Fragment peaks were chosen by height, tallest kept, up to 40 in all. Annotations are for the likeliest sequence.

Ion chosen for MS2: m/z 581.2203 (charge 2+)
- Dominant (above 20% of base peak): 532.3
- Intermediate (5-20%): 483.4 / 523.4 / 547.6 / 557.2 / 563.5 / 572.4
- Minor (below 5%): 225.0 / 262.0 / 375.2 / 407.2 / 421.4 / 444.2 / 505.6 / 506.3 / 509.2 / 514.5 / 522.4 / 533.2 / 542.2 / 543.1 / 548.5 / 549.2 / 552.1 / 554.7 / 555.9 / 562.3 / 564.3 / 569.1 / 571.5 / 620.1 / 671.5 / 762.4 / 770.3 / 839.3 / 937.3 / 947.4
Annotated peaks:
ion	m/z
y3	375.2
y4	542.2
y7	937.3
b5	620.1
y4-98	444.2
y7-98	839.3
b4-98	407.2
parent-98(2+)	532.3
parent-18(2+)	572.4
y4 13C	543.1
Putative peptide: SHS[+79.9663]LDS[+79.9663]LSR - 90%
Mods: phosphorylation on S3 and phosphorylation on S6
Intensity explained: 63%
Bonds covered: 3 of 8
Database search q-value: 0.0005
Protein match: Coiled-coil domain-containing protein 177 (Ccdc177, Q3UHB8)
Position in protein: 229-237
Taxon: Mus musculus
Order not shown by the fragments: S1-H2, S3-D5, L7-R9

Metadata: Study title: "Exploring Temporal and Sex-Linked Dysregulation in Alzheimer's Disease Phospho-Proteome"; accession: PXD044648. In terms of species, the sample is from Mus musculus. Hippocampus lysed in 2% SDS with protease/phosphatase inhibitors, FASP digestion with LysC/trypsin, C18 desalting, TiO2 phosphopeptide enrichment; 300 ng injected, randomized; NanoAcquity UPLC with Orbitrap Elite LC-MS/MS. The sample: material: hippocampus; time: 9 months of age; extract: TiO2-enriched phosphopeptides. Protease used: trypsin. Mass spectrometer: LTQ Orbitrap Elite. Fragmentation method: CID. Expect fragment mass errors of up to 0.5 m/z.